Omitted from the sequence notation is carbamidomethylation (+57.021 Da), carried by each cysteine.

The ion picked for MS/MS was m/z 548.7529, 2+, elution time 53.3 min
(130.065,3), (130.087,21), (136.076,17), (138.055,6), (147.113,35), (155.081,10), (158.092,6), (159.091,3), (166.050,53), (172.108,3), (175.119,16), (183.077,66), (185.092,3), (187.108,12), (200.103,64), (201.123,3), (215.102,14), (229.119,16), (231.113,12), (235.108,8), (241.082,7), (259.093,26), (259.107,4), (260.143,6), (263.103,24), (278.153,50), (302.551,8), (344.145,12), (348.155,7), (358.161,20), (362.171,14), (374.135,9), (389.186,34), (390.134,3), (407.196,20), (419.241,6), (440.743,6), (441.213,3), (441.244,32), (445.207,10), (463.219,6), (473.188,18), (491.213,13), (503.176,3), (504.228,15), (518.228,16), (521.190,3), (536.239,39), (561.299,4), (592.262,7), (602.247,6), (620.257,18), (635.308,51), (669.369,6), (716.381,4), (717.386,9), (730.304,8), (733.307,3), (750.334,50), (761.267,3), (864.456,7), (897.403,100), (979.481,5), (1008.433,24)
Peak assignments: y1-NH3 130.087, y1 147.113, a2 172.108, b2-NH3 183.077, internal-DV-CO 187.108, b2 200.103, internal-VE-CO 201.123, internal-DV 215.102, internal-VE 229.119, internal-FD-CO 235.108, internal-EE-H2O 241.082, internal-EE 259.093, y2-H2O 260.143, internal-FD 263.103, y2 278.153, internal-DVE 344.145, internal-VEE 358.161, internal-FDV 362.171, y3-H2O 389.186, internal-EEM 390.134, y3 407.196, internal-DVEE 473.188, internal-FDVE 491.213, y8-H2O++ 504.228, y4-H2O 518.228, y4 536.239, y5 635.308, y6-NH3 733.307, y6 750.334, y7 897.403, y8-NH3 1008.433
What it could be:
1. AQFDVEEMK 0.99
Formula: C47H73N11O17S; Precursor error: +0.5 ppm; Bond coverage: 7 of 8; Taxon: Cajanus cajan; Observed mass: 1095.491 Da

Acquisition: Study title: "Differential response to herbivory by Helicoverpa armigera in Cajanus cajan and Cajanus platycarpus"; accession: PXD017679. The biological source of the sample is Cajanus cajan. Sample details: material: leaf. Peptides were generated by digestion with trypsin. These spectra were measured on Q Exactive HF.